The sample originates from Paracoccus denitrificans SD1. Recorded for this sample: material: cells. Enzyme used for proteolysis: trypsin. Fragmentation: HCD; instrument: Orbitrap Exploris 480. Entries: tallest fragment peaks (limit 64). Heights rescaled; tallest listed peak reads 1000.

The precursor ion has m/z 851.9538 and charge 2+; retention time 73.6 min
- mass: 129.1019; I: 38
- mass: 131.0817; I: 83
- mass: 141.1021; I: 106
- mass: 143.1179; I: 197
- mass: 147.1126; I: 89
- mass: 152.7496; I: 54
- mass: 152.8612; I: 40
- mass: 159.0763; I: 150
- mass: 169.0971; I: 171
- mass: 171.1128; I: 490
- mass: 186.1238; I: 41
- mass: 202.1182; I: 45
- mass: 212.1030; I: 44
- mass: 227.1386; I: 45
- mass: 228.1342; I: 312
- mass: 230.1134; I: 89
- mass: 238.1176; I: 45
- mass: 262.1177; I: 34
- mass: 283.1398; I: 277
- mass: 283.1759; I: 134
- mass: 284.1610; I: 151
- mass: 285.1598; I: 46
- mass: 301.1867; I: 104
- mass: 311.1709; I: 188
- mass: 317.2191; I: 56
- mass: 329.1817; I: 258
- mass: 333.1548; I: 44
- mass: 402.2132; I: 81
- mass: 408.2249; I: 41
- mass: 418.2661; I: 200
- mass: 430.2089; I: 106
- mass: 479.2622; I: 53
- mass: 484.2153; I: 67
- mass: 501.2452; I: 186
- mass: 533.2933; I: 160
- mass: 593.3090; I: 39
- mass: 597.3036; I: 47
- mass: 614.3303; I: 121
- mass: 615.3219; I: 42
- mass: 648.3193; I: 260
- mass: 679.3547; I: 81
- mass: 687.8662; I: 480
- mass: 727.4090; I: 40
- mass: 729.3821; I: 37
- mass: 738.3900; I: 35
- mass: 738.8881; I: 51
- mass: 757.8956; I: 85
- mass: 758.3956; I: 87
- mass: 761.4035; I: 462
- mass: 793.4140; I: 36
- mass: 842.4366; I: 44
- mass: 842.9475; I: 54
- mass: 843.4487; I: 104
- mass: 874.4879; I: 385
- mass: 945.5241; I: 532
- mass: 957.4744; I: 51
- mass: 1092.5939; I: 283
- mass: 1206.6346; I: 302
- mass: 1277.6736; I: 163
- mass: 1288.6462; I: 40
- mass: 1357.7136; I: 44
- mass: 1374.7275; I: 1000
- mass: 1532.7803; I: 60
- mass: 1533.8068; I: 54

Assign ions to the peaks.
147.1126 [y1 +K]; 317.2191 [y3 +GL]; 418.2661 [y4 +T]; 533.2933 [y5 +D]; 648.3193 [y6 +D]; 761.4035 [y7 +I]; 874.4879 [y8 +I]; 945.5241 [y9 +A]; 1092.5939 [y10 +F]; 1206.6346 [y11 +N]; 1277.6736 [y12 +A]; 1374.7275 [y13 +P]; 687.8662 [y13²⁺]; 738.3900 [y14²⁺ +T]; 171.1128 [b2 +VA]; 228.1342 [b3 +G]; 329.1817 [b4 +T]; 129.1019 [y1-H2O]; 679.3547 [y13-NH3²⁺]; 729.3821 [y14-H2O²⁺]; 757.8956 [y15-H2O²⁺]; 793.4140 [y16-H2O²⁺]; 311.1709 [b4-H2O]; 408.2249 [b5-H2O]; 479.2622 [b6-H2O]; 593.3090 [b7-H2O]; 143.1179 [a2]; 301.1867 [a4]; 842.9475 [p-H2O²⁺]; 843.4487 [p-NH3²⁺]; 131.0817 [GT-CO internal]; 141.1021 [PA-CO internal]; 159.0763 [GT internal]; 169.0971 [PA internal]; 212.1030 [AGT-H2O internal]; 230.1134 [AGT internal]; 262.1177 [NF internal]; 283.1398 [PAN internal]; 333.1548 [ANF internal]; 430.2089 [PANF internal]; 501.2452 [PANFA internal]; 614.3303 [PANFAI internal]; 738.8881 [y14²⁺ 13C]; 758.3956 [y15-H2O²⁺ 13C]

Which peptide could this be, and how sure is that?
* VAGTPANFAIIDDTGLK: 99%

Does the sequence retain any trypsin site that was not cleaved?
No missed cleavages.

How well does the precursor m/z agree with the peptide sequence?
Theoretical m/z = 851.9542, thus error = -0.4 ppm.

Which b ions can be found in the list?
b2, b3 and b4.